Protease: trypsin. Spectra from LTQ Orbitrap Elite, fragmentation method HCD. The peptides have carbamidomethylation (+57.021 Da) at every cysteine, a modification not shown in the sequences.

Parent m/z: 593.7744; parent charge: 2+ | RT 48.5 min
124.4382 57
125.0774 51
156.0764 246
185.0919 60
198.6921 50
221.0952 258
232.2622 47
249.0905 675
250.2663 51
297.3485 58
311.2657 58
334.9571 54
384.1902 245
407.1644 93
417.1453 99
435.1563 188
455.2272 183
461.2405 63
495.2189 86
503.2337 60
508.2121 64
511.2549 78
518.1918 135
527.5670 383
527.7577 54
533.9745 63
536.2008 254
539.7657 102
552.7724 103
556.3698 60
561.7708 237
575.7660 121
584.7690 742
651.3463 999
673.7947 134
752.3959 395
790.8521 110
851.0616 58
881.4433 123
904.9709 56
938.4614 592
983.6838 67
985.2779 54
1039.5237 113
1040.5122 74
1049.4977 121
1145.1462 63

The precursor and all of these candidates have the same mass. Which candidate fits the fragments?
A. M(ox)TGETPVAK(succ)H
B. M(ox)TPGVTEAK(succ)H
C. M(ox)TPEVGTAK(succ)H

A, namely M(ox)TGETPVAK(succ)H. Totals of matched b and y ions: 11 for A, 6 for B and 6 for C.

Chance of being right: 99%
Fragment annotation: y5 (651.3463); precursor-H2O^2 (584.7690); b2 (249.0905); y8 (938.4614); y6 (752.3959); a2 (221.0952); b5 (536.2008); y1 (156.0764); y2 (384.1902); b4 (435.1563); y3 (455.2272); b5-H2O (518.1918); y7 (881.4433); y9 (1039.5237); b4-H2O (417.1453); a4 (407.1644); y9-H2O^2 (511.2549); a5 (508.2121); b2-CH4SO (185.0919)